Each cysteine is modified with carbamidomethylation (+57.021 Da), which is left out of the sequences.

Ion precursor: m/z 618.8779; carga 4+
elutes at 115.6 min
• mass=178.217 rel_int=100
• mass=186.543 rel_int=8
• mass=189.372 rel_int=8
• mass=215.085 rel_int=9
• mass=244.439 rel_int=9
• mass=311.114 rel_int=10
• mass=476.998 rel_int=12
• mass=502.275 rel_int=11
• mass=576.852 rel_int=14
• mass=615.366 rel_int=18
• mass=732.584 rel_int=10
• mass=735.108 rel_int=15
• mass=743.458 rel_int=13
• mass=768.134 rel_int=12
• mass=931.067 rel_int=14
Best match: AVVDKVFFSRLIQILKIMVPR (prob. 90%)
Calculated monoisotopic mass: 2471.4814 Da
Cleavages seen: 6 of 20
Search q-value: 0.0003
Organism: Homo sapiens
Order not fixed by the main ion series: A1-V2, D4-V6, F7-L15, M18-R21
Assignments: 615.366 y5, 735.108 y18³⁺, 931.067 y15²⁺, 743.458 y6, 768.134 y19³⁺, 502.275 y4

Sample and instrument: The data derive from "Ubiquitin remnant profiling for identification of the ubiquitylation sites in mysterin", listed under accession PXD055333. Organism: Homo sapiens. Recorded for this sample: strain: HEK293T; material: cells; genotype: mysterin RING finger and RZ finger mutant (H4014N/H4509A) overexpression; extract: K-ε-GG ubiquitin remnant peptide enrichment. Digested with trypsin. Mass spectrometer: Orbitrap Fusion Lumos. Fragmentation method: HCD.